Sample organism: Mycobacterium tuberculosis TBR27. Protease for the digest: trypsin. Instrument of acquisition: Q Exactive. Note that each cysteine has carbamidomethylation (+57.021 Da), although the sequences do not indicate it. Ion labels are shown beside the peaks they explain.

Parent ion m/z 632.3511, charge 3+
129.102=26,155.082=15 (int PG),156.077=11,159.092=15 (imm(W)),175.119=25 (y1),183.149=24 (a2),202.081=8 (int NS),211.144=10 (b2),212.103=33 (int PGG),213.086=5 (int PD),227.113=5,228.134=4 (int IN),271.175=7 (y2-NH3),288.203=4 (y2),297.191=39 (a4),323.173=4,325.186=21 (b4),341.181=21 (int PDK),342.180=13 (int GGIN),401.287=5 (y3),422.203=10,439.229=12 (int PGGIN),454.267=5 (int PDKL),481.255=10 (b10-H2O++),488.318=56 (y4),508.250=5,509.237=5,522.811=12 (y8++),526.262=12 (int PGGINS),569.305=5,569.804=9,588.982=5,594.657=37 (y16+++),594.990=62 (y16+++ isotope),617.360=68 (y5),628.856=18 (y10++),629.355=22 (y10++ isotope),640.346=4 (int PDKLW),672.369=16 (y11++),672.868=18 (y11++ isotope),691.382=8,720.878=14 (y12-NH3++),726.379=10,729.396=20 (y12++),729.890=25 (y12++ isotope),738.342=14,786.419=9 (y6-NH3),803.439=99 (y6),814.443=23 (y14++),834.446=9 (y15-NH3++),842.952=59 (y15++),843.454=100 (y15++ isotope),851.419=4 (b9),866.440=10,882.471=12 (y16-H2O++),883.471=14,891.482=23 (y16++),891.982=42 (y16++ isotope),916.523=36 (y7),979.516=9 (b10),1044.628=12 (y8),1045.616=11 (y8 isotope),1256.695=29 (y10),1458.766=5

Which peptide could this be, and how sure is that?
{"LPGGINSPDKLWESLLR": "99%"}